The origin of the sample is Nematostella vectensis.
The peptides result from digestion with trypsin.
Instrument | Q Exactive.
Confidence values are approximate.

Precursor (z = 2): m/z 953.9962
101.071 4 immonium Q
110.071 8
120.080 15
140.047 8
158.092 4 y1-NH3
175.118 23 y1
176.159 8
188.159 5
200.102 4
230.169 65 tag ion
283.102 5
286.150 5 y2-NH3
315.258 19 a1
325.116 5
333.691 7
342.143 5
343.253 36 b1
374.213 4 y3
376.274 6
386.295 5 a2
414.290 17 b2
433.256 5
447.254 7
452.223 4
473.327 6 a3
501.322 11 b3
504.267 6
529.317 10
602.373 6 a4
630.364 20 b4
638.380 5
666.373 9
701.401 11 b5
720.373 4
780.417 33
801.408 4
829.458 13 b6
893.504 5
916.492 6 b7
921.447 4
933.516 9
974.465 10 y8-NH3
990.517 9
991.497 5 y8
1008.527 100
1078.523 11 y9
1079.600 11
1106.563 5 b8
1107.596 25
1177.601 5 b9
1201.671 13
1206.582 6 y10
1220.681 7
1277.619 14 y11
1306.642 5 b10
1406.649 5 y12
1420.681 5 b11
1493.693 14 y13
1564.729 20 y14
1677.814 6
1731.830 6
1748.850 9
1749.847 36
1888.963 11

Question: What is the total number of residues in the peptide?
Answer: It contains 15 residues.

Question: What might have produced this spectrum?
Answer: [+229.1629]-LASEAQSW[+3.9949]AENLAQR, probable, 90%

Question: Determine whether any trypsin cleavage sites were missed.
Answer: Missed sites: 0.

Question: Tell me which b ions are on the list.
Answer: b1, b2, b3, b4, b5, b6, b7, b8, b9, b10 and b11.